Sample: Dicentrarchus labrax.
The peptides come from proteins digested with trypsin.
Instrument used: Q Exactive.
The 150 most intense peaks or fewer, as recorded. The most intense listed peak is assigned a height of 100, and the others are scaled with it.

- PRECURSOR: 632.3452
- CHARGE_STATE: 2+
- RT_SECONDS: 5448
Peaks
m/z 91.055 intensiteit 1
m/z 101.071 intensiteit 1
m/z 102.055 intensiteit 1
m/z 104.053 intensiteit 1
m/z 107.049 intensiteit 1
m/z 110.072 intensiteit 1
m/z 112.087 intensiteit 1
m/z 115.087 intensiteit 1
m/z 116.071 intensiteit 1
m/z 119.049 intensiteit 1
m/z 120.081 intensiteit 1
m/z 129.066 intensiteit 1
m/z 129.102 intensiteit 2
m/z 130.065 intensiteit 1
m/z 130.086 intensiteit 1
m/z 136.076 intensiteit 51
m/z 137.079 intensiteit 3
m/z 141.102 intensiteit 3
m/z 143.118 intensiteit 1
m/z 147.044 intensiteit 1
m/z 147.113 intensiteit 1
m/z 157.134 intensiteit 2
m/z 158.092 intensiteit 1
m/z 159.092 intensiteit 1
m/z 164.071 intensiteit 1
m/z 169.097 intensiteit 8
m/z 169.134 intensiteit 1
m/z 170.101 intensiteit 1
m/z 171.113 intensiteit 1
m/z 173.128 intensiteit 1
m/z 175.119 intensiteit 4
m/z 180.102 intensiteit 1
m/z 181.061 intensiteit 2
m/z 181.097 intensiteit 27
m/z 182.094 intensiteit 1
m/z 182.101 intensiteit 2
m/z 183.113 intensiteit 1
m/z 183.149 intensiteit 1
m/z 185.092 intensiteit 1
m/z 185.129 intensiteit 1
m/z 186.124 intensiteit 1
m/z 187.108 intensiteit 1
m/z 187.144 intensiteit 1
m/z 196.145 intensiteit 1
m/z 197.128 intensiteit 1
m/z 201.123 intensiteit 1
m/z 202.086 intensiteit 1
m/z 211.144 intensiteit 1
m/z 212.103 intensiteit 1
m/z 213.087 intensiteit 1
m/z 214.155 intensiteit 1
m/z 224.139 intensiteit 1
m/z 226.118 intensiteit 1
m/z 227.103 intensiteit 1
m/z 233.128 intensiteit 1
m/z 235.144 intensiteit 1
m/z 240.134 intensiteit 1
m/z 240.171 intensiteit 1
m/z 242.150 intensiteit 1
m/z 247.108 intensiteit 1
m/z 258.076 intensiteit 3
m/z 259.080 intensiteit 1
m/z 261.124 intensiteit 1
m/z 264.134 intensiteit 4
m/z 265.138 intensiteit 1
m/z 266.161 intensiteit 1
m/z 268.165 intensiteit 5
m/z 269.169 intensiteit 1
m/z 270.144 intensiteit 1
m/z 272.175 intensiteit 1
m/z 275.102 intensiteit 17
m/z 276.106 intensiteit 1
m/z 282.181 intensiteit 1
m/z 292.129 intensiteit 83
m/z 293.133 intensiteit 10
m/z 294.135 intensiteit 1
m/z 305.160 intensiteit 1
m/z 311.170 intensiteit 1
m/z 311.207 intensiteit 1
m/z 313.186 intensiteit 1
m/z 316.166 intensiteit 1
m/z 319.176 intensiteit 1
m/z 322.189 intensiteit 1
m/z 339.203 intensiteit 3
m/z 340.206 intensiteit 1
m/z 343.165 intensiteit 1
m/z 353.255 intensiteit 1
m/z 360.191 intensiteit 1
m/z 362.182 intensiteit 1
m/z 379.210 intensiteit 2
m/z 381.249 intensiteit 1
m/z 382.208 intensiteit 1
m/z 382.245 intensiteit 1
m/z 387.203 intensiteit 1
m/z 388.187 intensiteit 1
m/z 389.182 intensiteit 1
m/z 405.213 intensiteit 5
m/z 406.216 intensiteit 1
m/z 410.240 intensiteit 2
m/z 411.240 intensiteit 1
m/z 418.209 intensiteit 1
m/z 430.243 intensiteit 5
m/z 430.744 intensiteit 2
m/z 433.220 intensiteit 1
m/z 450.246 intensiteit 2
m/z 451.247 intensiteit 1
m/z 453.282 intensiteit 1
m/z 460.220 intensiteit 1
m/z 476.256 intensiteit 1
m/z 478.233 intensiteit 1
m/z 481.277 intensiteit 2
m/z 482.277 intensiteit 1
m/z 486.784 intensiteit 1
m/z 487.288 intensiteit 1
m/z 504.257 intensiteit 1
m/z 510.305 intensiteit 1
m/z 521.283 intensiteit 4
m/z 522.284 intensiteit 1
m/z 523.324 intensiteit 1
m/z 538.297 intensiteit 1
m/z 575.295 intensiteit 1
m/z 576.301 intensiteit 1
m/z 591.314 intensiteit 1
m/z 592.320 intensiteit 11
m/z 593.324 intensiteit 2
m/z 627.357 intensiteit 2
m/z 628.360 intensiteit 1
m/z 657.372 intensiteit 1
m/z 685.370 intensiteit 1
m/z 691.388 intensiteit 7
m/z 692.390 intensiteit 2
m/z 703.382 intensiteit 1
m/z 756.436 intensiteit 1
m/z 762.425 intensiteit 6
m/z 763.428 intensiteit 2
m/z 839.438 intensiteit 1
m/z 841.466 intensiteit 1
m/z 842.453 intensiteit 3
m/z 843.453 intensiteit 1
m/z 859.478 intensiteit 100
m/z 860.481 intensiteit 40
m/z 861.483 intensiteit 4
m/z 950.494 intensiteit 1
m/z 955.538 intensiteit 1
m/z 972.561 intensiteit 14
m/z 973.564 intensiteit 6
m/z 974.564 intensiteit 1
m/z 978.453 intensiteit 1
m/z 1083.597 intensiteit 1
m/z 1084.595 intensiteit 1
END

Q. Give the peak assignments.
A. imm. Q at 101.071 | imm. R-17 at 112.087 | imm. F at 120.081 | int. AG at 129.066 | imm. Y at 136.076 | imm. Y 13C at 137.079 | int. PA-28 at 141.102 | int. AV-28 at 143.118 | y1-17 at 158.092 | int. PA at 169.097 | int. PA 13C at 170.101 | int. AV at 171.113 | y1 at 175.119 | int. IP-28 at 183.149 | int. IP at 211.144 | int. QI-28 at 214.155 | int. QI at 242.150 | a2 at 264.134 | a2 13C at 265.138 | int. PAV at 268.165 | int. PAV 13C at 269.169 | b2-17 at 275.102 | b2-17 13C at 276.106 | int. IPA at 282.181 | b2 at 292.129 | b2 13C at 293.133 | b2 13C2 at 294.135 | y2-17 at 305.160 | int. AVAA at 313.186 | y2 at 322.189 | int. QIP at 339.203 | int. QIP 13C at 340.206 | y3-17 at 362.182 | y3 at 379.210 | int. IPAV at 381.249 | b3-18 at 387.203 | b3-17 at 388.187 | b3 at 405.213 | b3 13C at 406.216 | int. QIPA at 410.240 | int. QIPA 13C at 411.240 | y9(2+) at 430.243 | y9(2+) 13C at 430.744 | y4-17 at 433.220 | y4 at 450.246 | y4 13C at 451.247 | int. PAVAAA at 481.277 | int. PAVAAA 13C at 482.277 | y10(2+) at 486.784 | y10(2+) 13C at 487.288 | y5-17 at 504.257 | y5 at 521.283 | y5 13C at 522.284 | y6-17 at 575.295 | y6-17 13C at 576.301 | y6 at 592.320 | y6 13C at 593.324 | y7 at 691.388 | y7 13C at 692.390 | y8 at 762.425 | y8 13C at 763.428 | y9-17 at 842.453 | y9-17 13C at 843.453 | y9 at 859.478 | y9 13C at 860.481 | y9 13C2 at 861.483 | y10-17 at 955.538 | y10 at 972.561 | y10 13C at 973.564 | y10 13C2 at 974.564 | y11-17 at 1083.597 | y11-17 13C at 1084.595

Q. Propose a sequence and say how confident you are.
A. YQIPAVAAAGFR 99%